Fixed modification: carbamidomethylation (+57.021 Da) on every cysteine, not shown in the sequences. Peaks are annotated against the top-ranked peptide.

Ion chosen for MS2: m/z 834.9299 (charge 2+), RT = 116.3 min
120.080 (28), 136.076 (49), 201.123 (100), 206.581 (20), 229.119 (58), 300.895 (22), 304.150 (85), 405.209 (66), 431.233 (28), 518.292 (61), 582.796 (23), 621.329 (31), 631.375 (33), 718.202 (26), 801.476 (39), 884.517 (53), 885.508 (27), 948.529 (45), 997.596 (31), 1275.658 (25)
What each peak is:
ion	m/z
a2	201.123
y3	405.209
y4	518.292
b2	229.119
y7-CH4SO	884.517
immonium Y	136.076
y7	948.529
y6	801.476
y5	631.375
int LM(ox)K(ac)	431.233
Best hit: DLTDYLM(ox)K(ac)ILTER [99%]
PTMs: oxidation on M7 and acetylation on K8
Monoisotopic mass: 1667.8440 Da
Share of listed intensity explained: 63%
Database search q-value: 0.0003
Precursor neutral mass: 1667.845 Da
Residues the ladder does not order: D1-L2, T3-L6, T11-R13

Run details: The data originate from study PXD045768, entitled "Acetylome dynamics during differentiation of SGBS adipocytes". The sample material stems from Homo sapiens. Experimental condition: strain: SGBS; material: differentiating adipocytes (cells); treatment: adipogenic differentiation; extract: acetyl-lysine immunoaffinity enriched peptides. Protease used: trypsin. The data come from Q Exactive HF.